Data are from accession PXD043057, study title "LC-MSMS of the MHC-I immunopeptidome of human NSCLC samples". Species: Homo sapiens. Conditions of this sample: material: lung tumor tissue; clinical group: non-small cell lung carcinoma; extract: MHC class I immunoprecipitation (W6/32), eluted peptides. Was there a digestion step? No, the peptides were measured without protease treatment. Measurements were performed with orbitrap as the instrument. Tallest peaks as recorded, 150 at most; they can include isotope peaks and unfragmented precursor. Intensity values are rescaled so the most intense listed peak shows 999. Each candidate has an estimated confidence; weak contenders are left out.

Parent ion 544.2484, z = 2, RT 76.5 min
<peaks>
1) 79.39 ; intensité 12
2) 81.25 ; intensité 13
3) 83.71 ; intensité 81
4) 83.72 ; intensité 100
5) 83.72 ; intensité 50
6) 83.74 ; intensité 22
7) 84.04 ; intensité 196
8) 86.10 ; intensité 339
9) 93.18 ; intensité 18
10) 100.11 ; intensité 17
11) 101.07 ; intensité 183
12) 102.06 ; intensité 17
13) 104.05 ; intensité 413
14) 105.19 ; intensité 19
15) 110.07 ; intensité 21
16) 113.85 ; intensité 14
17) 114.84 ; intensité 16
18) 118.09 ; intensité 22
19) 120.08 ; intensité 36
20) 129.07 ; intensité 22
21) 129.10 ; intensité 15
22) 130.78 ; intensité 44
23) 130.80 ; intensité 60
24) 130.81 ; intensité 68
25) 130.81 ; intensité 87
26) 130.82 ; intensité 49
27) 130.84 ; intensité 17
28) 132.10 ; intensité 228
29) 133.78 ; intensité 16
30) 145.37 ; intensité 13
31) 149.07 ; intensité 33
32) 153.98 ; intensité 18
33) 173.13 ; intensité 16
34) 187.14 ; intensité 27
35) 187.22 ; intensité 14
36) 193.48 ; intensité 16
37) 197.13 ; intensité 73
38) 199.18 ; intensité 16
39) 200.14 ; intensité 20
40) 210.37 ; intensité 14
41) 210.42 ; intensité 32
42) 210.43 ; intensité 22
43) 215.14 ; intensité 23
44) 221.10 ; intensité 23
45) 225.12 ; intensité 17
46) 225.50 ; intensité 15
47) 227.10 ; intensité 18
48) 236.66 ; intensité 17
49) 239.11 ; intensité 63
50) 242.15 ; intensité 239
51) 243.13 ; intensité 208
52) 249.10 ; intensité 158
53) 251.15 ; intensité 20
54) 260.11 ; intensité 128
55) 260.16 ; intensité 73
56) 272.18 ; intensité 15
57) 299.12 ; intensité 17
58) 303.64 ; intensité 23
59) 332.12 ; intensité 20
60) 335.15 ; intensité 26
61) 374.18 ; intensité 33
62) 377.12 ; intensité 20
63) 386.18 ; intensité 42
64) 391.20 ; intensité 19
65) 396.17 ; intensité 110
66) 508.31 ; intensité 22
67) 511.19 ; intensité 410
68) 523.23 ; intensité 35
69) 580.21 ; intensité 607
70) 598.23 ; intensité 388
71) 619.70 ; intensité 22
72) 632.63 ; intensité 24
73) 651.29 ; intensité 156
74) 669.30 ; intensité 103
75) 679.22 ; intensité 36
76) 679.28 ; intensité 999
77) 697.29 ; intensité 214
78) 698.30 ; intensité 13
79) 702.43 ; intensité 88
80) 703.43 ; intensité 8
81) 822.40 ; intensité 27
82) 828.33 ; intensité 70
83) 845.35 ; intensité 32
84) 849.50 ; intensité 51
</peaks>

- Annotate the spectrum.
  132.10 is y1 +L | 260.16 is y2 +Q | 391.20 is y3 +M | 249.10 is b2 +[-17.0265]-QH | 396.17 is b3 +F | 511.19 is b4 +D | 598.23 is b5 +S | 697.29 is b6 +V | 828.33 is b7 +M | 242.15 is y2-H2O | 243.13 is y2-NH3 | 374.18 is y3-NH3 | 580.21 is b5-H2O | 679.28 is b6-H2O | 84.04 is a1 | 221.10 is a2 | 669.30 is a6 | 260.11 is internal MQ | 86.10 is immonium L/I | 101.07 is immonium Q | 104.05 is immonium M | 110.07 is immonium H | 120.08 is immonium F | 698.30 is b6 iso1

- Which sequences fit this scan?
  [-17.0265]-QHFDSVMQL
Estimated confidence: near certain, 99%